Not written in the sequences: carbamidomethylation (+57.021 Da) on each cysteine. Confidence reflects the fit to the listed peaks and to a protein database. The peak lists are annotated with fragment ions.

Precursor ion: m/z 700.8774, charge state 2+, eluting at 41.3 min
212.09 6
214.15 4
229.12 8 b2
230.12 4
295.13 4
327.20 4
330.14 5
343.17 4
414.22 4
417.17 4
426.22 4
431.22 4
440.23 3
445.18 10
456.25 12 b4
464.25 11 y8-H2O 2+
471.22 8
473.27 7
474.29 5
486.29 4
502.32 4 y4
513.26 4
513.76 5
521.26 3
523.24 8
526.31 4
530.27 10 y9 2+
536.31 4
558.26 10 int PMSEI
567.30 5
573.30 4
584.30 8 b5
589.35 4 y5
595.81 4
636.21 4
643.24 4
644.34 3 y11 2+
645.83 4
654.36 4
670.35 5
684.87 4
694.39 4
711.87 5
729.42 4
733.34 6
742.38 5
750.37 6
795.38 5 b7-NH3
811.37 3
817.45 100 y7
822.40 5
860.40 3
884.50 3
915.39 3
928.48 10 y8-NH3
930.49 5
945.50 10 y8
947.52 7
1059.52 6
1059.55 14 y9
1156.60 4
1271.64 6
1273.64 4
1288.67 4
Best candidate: IDLNQPMSEILK
How sure: secure, 99%
Modified residues: none | Chemical formula: C61H105N15O20S | Mass error: +1.5 ppm | Bonds covered: 7 of 11 | Source protein: Fumarate hydratase class I (fumB, Q57DG1) | Position in protein: 359-370 | Taxon: Brucella abortus | Order not shown by the fragments: P6-M7, E9-K12

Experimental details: Origin (species): Brucella abortus. Cells lysed with DDM buffer and sonicated; avidin blocking; MpcA-StrepTag affinity purification on MagStrep XT beads; FASP tryptic digestion; LC-MS/MS on a timsTOF Pro. Recorded for this sample: material: cell lysate; extract: Strep-tag affinity pull-down of MpcA (MagStrep XT beads). The enzyme used for digestion was trypsin. Data were collected on timsTOF Pro.